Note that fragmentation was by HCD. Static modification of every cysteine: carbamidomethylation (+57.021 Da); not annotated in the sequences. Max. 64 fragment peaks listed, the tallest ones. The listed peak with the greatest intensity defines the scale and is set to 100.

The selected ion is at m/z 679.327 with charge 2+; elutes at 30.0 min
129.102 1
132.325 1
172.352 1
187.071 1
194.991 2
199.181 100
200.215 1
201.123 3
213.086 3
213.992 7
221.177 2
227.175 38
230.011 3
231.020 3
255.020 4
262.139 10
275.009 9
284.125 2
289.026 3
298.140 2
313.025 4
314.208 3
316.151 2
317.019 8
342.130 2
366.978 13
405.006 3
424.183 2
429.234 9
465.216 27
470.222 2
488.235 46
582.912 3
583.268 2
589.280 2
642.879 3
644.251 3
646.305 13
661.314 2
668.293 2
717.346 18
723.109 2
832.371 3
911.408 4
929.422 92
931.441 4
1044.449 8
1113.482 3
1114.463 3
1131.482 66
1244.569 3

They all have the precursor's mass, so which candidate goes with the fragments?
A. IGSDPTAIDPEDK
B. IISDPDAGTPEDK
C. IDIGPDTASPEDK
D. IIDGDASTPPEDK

IISDPDAGTPEDK, option B.

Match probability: 99%
Peak annotations: 129.102: y1-H2O | 187.071: internal-DA | 199.181: a2 | 201.123: internal-IS | 213.086: internal-DP | 227.175: b2 | 262.139: y2 | 284.125: internal-PDA | 298.140: internal-ISD-H2O | 314.208: b3 | 316.151: internal-ISD | 342.130: internal-PED | 429.234: b4 | 465.216: y9 2+ | 470.222: y4-H2O | 488.235: y4 | 589.280: y5 | 646.305: y6 | 717.346: y7 | 832.371: y8 | 911.408: y9-H2O | 929.422: y9 | 1044.449: y10 | 1114.463: y11-NH3 | 1131.482: y11 | 1244.569: y12